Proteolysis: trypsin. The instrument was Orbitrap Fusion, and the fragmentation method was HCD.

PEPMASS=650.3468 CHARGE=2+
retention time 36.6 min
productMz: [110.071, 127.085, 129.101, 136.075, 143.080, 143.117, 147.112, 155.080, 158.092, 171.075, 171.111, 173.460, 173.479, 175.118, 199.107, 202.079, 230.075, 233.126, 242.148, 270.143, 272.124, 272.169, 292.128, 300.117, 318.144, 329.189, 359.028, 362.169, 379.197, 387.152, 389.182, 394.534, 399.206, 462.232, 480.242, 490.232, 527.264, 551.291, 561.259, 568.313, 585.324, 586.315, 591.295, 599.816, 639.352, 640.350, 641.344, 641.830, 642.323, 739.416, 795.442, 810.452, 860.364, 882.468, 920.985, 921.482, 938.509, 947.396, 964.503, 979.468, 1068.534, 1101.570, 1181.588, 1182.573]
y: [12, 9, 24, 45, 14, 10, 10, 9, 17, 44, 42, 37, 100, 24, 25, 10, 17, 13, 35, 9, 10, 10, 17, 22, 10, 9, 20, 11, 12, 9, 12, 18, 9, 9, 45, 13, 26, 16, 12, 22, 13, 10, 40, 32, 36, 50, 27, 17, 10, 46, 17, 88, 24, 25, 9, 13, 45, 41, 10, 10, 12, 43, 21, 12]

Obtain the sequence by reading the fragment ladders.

For the precursor at m/z 650.3468 in charge state 2+, the neutral mass is 1298.679 Da.

y series, C-terminal end first, starting from the mass of water plus a proton (19.018):
y1 175.118: +156.100 = R
y3 399.206: +224.088 = tentatively H + S, order unknown
y4 527.264: +128.058 = Q
y5 640.350: +113.086 = L/I
y6 739.416: +99.066 = V
y7 810.452: +71.036 = A
y8 938.509: +128.057 = Q
y9 1101.570: +163.061 = Y
The gap from the last y ion to the whole peptide (MH+) is 198.12, which corresponds to tentatively P + T, order unknown

For the b series, read from the N-terminus and start from a proton (1.007):
b2 199.107: +198.100 = tentatively P + T, order unknown
b3 362.169: +163.062 = Y
b4 490.232: +128.063 = Q
b5 561.259: +71.027 = A

Combined: [198.100]YQAVLQ[224.088]R. These steps give only the mass of each gap. Read L as L or I.

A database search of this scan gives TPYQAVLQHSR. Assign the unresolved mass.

TP weighs 198.100, for the gap of 198.100.
HS weighs 224.091, for the gap of 224.088.
Peptide mass: 1298.673 Da (calculated).

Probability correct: 99%
Peak identities: 110.071 is imm(H), 136.075 is imm(Y), 158.092 is y1-17, 171.111 is a2, 175.118 is y1, 199.107 is b2, 242.148 is LQ internal, 292.128 is YQ internal, 362.169 is b3, 389.182 is PYQ internal, 399.206 is y3, 462.232 is a4, 490.232 is b4, 527.264 is y4, 551.291 is y9^2, 561.259 is b5, 591.295 is y10-17^2, 599.816 is y10^2, 640.350 is y5, 641.830 is precursor-17^2, 642.323 is b6-18, 739.416 is y6, 810.452 is y7, 921.482 is y8-17, 938.509 is y8, 1101.570 is y9, 1181.588 is y10-17